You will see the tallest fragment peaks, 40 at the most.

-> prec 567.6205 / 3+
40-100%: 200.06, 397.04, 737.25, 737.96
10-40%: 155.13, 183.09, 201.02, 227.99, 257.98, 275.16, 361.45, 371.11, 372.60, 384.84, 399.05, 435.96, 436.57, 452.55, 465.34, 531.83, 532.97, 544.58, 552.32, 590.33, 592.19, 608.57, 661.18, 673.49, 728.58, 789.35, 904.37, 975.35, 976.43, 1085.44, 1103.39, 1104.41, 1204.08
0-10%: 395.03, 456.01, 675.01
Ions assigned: 200.06 a2 | 227.99 b2 | 275.16 y2 | 399.05 b8^2 | 452.55 y8^2 | 552.32 y10^2 | 590.33 y5 | 608.57 y11^2 | 661.18 y6 | 673.49 y12^2 | 737.25 y14^2 | 789.35 y7 | 904.37 y8 | 975.35 y9 | 976.43 y9 iso1 | 1103.39 y10 | 1104.41 y10 iso1
First choice: NIGAELQADQAEADKK
Match confidence: 99%
Mods: none | Chemical formula: C70H117N21O28 | Calculated mass: 1699.8377 Da | Error: +1.2 ppm | Share of listed intensity explained: 52% | Backbone bonds with an ion: 10 of 15 | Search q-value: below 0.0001 | Protein: Flotillin-like protein FloA (floA, D6GTG3) | Measured neutral mass: 1699.840 Da | Residues the ladder does not order: N1-I2, G3-A4, E12-D14

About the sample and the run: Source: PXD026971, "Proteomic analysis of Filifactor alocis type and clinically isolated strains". The sample was prepared from Filifactor alocis. Experimental condition: material: cells; medium: fastidious anaerobe agar; time: 3 days; extract: tryptic digest (PreOmics iST). Digestion of the proteins employed trypsin. Run on Orbitrap Fusion, fragmented with HCD. MS2 resolution: low (0.5 m/z tolerance).